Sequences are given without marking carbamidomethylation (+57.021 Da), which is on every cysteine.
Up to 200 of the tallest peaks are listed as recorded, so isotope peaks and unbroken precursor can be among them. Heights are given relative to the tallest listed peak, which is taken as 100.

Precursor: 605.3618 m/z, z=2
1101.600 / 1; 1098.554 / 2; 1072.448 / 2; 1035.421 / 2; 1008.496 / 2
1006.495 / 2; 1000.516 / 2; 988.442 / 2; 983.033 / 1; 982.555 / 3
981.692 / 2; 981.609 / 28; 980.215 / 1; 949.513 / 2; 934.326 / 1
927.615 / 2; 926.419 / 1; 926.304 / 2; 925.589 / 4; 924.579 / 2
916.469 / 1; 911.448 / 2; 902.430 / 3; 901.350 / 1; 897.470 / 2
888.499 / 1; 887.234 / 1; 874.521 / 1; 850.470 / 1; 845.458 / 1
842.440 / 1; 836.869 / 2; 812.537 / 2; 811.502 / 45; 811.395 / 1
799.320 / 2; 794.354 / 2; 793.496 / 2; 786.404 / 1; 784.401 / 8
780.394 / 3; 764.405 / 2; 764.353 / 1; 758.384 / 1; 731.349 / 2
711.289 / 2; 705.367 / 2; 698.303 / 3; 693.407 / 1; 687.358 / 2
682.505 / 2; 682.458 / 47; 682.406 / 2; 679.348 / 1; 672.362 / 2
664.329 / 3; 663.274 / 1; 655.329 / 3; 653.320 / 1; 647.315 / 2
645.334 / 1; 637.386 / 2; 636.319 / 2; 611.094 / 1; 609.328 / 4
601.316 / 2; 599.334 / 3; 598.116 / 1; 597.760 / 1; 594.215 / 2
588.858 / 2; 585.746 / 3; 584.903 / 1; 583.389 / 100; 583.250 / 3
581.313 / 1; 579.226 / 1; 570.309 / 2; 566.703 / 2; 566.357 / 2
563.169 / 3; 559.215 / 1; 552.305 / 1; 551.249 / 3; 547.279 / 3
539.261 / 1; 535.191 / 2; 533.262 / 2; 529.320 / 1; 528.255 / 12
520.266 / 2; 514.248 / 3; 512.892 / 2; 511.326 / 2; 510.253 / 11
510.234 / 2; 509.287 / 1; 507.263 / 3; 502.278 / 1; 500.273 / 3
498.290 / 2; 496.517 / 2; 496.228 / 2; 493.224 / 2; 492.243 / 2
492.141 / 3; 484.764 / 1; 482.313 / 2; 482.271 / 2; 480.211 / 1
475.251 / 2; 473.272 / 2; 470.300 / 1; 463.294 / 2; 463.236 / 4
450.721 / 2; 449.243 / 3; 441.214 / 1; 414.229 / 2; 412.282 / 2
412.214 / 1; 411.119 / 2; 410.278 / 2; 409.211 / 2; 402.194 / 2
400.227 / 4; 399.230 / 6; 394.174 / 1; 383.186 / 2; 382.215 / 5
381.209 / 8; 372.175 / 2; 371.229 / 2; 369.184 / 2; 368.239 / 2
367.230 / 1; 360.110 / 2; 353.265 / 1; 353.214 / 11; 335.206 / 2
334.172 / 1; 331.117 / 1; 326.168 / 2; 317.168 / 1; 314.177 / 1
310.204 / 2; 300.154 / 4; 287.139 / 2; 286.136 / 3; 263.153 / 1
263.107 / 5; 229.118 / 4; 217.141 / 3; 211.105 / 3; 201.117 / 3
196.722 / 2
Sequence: EVGLQ(+0.98)VPLVVR
Probability correct: 0.99
Modifications: deamidation on Q5 | Elemental formula: C55H96N14O16 | Intensity explained: 48% | Cleavages seen: 5 of 10 | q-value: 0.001 | Stretches of unproven order: E1-V2, P7-R11
Ions assigned: b2-18 = 211.105, b2 = 229.118, b3 = 286.136, internal GLQ(+0.98) = 300.154, internal Q(+0.98)VP = 326.168, a4 = 371.229, b4-18 = 381.209, b4 = 399.230, b5-18 = 510.253, y5-17 = 566.357, y5 = 583.389, b6-18 = 609.328, y6 = 682.458, y7 = 811.502, y8 = 924.579, y9 = 981.609

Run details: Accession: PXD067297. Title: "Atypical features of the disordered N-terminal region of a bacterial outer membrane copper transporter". The sample is from Caulobacter vibrioides NA1000. Protein digestion was performed with trypsin. Spectra from timsTOF Pro.